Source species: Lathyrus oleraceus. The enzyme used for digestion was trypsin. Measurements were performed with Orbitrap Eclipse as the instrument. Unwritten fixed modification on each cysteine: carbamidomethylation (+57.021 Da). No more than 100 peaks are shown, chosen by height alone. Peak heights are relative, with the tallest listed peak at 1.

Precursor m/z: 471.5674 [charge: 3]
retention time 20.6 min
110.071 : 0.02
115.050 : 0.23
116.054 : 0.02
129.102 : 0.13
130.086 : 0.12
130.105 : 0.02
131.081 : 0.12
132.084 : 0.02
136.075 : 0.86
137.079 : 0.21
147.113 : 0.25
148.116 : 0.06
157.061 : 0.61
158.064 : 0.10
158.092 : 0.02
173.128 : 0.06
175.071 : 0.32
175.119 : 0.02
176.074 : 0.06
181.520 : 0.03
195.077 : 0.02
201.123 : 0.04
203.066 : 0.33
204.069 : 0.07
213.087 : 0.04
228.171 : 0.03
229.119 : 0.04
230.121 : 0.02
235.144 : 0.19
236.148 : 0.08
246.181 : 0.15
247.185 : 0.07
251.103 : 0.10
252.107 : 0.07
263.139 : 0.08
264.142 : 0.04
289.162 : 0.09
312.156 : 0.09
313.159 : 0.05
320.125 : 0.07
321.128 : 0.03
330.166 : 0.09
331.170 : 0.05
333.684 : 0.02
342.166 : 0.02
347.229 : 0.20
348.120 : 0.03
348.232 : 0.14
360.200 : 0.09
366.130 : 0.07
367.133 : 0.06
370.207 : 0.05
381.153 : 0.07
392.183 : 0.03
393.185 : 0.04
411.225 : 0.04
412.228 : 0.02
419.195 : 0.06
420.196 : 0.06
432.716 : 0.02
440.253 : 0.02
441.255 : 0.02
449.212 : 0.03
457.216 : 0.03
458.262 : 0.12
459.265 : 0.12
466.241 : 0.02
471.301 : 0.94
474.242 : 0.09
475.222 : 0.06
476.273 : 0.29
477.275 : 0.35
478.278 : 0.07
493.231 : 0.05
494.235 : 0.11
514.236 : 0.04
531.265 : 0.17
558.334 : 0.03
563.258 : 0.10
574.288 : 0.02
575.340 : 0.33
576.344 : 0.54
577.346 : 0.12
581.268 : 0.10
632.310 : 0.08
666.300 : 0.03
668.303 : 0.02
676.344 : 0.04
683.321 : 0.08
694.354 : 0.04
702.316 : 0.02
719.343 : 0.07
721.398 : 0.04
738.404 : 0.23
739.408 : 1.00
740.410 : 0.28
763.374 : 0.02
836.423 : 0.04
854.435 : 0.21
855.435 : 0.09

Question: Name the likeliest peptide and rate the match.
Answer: GGHELSLSTGNAGGR, high, 99%

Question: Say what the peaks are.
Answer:
175.119 → y1
289.162 → y3
360.200 → y4
474.242 → y5
531.265 → y6
632.310 → y7
719.343 → y8
115.050 → b2
381.153 → b4
494.235 → b5
581.268 → b6
694.354 → b7
158.092 → y1-NH3
457.216 → y5-NH3
514.236 → y6-NH3
702.316 → y8-NH3
563.258 → b6-H2O
676.344 → b7-H2O
763.374 → b8-H2O
432.716 → b9-H2O^2
466.241 → a5
110.071 → immonium H
116.054 → b2+i
Probable co-eluting peptide: SDYVETVK, 2+, precursor 470.73. Ions: y1 147.113, b2 203.066, y2 246.181, y3 347.229, b3 366.130, y4 476.273, y5 575.340, y6 738.404